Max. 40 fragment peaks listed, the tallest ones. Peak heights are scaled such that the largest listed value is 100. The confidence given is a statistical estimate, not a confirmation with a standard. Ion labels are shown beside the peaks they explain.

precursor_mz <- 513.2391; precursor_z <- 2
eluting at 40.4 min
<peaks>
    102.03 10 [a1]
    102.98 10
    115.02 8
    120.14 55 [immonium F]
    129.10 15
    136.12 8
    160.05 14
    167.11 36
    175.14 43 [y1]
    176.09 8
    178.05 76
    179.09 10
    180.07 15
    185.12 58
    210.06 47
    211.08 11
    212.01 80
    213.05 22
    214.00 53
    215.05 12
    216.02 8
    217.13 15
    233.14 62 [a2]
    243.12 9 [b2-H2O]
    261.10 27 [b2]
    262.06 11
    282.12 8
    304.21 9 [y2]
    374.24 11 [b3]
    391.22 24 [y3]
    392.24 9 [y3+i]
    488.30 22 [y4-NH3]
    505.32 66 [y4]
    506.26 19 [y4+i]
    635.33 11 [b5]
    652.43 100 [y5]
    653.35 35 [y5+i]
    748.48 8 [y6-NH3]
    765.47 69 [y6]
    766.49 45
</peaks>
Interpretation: EMIFNSER (99%)
Mods: none; Calculated mass: 1024.4648 Da; Share of listed intensity explained: 51%; Cleavages seen: 6 of 7; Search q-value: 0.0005; Precursor neutral mass: 1024.464 Da

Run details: Protease used: trypsin. The method of fragmentation was HCD. Fragment masses are of low resolution, good to about 0.5 m/z.